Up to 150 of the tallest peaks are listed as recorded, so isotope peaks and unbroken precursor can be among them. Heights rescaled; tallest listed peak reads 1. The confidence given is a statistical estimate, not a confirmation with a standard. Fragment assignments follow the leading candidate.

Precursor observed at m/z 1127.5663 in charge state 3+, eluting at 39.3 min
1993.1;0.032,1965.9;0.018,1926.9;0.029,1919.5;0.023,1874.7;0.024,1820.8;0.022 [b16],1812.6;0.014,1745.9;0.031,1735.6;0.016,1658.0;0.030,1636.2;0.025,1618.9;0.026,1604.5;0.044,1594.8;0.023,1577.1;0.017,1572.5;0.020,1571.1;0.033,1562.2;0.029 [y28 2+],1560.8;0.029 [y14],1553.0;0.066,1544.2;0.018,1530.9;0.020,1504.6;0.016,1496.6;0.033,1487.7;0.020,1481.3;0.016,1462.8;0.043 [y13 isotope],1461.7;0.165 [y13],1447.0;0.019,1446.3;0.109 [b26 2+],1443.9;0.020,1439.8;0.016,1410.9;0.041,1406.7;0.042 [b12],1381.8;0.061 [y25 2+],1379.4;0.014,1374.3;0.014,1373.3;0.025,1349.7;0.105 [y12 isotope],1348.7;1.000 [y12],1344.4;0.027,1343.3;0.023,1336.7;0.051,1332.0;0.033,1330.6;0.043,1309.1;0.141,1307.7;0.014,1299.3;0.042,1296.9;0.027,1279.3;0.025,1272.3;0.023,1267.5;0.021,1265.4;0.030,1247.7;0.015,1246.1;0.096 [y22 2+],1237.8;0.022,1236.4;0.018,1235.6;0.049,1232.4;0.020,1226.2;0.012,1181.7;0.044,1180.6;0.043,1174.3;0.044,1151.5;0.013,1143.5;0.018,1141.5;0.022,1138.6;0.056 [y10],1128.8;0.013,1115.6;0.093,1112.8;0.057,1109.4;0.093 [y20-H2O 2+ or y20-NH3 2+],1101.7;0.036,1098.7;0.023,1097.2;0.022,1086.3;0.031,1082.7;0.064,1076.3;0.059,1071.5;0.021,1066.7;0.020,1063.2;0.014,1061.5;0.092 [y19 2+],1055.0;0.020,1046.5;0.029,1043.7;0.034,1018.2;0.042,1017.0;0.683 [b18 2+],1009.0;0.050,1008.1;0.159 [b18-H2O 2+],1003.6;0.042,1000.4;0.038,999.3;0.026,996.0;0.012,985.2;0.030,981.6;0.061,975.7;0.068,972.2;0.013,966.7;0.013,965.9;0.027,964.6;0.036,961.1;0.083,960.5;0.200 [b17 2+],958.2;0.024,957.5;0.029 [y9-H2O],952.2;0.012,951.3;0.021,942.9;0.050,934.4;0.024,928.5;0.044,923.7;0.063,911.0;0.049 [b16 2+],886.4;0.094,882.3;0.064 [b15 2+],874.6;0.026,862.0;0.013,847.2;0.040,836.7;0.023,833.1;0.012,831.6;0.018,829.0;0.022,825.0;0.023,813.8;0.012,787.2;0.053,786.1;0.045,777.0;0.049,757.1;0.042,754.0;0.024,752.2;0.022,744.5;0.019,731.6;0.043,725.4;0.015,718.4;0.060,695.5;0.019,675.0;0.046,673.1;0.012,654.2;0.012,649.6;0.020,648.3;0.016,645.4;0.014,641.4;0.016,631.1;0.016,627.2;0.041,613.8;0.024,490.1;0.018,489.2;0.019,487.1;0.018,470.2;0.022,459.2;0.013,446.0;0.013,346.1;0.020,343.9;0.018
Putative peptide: WADM(ox)VAAEKQLM(ox)NDQGVIPIYQQASATLTR
Match probability: 99%
Formula: C146H234N40O48S2
Monoisotopic mass: 3379.6541 Da
Share of listed intensity explained: 44%
Bonds covered: 11 of 29
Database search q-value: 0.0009

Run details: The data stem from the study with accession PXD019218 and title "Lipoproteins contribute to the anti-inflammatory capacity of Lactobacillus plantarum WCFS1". Species of origin: Lactiplantibacillus plantarum WCFS1. Sample conditions: strain: WCFS1; material: culture supernatant proteins; medium: chemically defined medium; extract: TCA precipitation, SDS-PAGE gel slices; genotype: lgt deletion mutant; fraction: gel slice 5. Proteins were subjected to digestion with trypsin. The spectra come from LTQ Orbitrap, and fragmentation was by CID. Fragments were measured at unit resolution, so match them within 0.5 m/z.